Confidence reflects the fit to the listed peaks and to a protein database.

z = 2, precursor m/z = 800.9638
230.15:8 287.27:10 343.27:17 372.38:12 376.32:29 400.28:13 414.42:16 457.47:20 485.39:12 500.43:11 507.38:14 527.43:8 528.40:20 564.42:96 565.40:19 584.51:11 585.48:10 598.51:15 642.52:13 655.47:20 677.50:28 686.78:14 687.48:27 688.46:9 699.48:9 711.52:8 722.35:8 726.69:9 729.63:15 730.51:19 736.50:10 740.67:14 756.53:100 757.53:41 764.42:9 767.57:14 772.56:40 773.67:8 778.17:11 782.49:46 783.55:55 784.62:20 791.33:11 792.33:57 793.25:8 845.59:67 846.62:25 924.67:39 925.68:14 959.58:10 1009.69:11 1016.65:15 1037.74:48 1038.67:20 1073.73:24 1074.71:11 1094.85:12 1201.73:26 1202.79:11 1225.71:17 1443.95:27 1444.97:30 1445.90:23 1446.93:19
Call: [TMT6plex]-GLGAGGNPAIGMK[TMT6plex]
Certainty: 0.99
PTMs: a TMT 6/10/11-plex tag on the N-terminus and a TMT 6/10/11-plex tag on K13
Theoretical neutral mass: 1599.9172 Da
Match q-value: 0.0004
Protein match: Cell division protein FtsZ (ftsZ, O85785)
Protein positions: 94-106
Taxon: Synechococcus elongatus
Measured neutral mass: 1599.913 Da
Order not shown by the fragments: P8-A9
Peak assignments:
756.53 → b7
564.42 → y3
845.59 → y6
792.33 → parent-H2O²⁺
1037.74 → b10
757.53 → b7 M+1
924.67 → b9
376.32 → y1
677.50 → y4
1201.73 → y11
846.62 → y6 M+1
1073.73 → y9
528.40 → b4
457.47 → b3
1038.67 → b10 M+1
730.51 → y5-H2O
565.40 → y3 M+1
1225.71 → b12
1016.65 → y8
507.38 → y2
925.68 → b9 M+1
400.28 → b2
642.52 → b6
372.38 → a2
1202.79 → y11 M+1
500.43 → a4
1009.69 → a10
1074.71 → y9 M+1
959.58 → y7
287.27 → b1
585.48 → b5

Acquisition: Origin (species): Synechococcus elongatus PCC 7942 = FACHB-805. The proteins were cleaved with trypsin. Instrument and fragmentation method: Orbitrap Fusion Lumos, CID. Fragment m/z values are accurate only to about 0.5.